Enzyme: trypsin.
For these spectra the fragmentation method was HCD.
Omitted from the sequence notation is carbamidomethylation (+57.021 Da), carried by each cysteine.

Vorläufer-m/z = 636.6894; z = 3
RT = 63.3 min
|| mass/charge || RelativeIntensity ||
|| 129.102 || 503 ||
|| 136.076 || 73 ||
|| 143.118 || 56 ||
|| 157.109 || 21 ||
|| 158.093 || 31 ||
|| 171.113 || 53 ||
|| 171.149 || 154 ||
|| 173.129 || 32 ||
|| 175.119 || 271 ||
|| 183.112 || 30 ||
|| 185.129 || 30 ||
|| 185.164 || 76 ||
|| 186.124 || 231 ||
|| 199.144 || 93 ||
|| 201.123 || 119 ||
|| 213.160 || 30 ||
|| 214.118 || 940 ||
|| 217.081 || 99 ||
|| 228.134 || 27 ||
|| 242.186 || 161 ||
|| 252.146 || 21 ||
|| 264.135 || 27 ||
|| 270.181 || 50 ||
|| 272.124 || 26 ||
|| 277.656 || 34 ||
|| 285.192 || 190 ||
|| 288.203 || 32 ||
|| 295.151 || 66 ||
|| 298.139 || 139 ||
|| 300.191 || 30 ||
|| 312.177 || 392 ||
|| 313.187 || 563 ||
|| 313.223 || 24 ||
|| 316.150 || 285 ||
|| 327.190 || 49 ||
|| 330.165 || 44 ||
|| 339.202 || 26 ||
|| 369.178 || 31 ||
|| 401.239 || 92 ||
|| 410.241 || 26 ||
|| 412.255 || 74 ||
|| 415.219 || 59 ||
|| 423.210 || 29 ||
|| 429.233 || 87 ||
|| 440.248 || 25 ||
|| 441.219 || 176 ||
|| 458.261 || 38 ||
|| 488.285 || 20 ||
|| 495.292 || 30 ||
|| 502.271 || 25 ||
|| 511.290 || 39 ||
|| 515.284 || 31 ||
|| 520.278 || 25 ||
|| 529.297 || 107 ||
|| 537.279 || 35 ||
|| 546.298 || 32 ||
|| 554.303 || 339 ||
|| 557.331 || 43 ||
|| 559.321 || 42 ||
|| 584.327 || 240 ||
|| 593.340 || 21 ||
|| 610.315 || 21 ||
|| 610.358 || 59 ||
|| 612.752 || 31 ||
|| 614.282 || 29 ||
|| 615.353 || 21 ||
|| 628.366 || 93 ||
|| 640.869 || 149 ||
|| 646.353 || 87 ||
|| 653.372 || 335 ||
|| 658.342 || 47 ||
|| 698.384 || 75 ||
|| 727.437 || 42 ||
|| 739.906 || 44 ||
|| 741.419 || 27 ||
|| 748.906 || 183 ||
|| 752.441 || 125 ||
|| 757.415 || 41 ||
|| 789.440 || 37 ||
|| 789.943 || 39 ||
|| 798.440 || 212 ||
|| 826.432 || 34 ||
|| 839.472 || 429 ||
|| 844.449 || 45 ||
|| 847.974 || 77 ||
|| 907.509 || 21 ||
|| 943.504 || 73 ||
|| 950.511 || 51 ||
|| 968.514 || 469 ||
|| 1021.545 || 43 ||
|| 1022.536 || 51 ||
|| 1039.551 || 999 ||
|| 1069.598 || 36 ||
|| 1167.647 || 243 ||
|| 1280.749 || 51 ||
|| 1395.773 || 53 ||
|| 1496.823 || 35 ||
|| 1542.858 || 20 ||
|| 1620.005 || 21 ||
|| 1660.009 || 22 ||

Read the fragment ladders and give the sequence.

The precursor, m/z 636.6894 with charge state 3+, has neutral mass 1907.046 Da.

The y series goes from the C-terminus, and its starting value is water plus a proton (19.018):
y1 175.119: +156.101 = R
y2 312.177: +137.058 = H
y3 441.219: +129.042 = E
y4 554.303: +113.084 = L/I
y5 653.372: +99.069 = V
y6 752.441: +99.069 = V
y7 839.472: +87.031 = S
y8 968.514: +129.042 = E
y9 1039.551: +71.037 = A
y10 1167.647: +128.096 = K
Remaining mass between the last y ion and MH+: 740.41 = a stretch of undetermined residues

b ladder, starting at 1.007 for a proton, read from the N-terminus:
b2 214.118: +213.111 = a gap that may be G + R, or N + V (this step gives no order)
b3 313.187: +99.069 = V
b4 412.255: +99.068 = V
b? 741.419: +329.164 = a stretch of undetermined residues

The steps fix [213.111]VV[329.164]KAESVVLEHR, where a mass stands for residues that they leave open. L is written for L/I.

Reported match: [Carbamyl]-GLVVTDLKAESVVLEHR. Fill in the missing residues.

Gap 213.111 -> [Carbamyl]-GL (213.111)
Gap 329.164 -> TDL (329.159)
The peptide's calculated mass is 1907.048 Da.

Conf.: secure
Fragment matches: 1039.551 y9, 214.118 b2, 313.187 b3, 968.514 y8, 839.472 y7, 312.177 y2, 554.303 y4, 653.372 y5, 316.150 int(VTD), 175.119 y1, 1167.647 y10, 584.327 y10(2+), 186.124 a2, 798.440 y14(2+), 285.192 a3, 748.906 y13(2+), 441.219 y3, 242.186 int(LK), 171.149 int(VV-28), 640.869 y11(2+), 298.139 int(VTD-18), 752.441 y6, 201.123 int(VT), 217.081 int(TD), 199.144 int(VV), 429.233 int(VTDL), 847.974 y15(2+), 185.164 int(LV-28), 698.384 y12(2+), 412.255 b4, 295.151 y2-17, 415.219 int(VVTD), 950.511 y8-18, 327.190 y5(2+), 739.906 y13-18(2+), 330.165 int(TDL), 1021.545 y9-18, 789.943 b15-18(2+), 458.261 int(TDLK), 789.440 y14-18(2+), 537.279 y4-17, 277.656 y4(2+), 173.129 int(VT-28), 158.093 y1-17, 495.292 b5-18, 213.160 int(LV), 300.191 int(VVT), 183.112 int(VT-18), 423.210 y3-18, 741.419 b7, 520.278 y9(2+), 313.223 int(LKA), 610.315 b6-18, 157.109 y1-18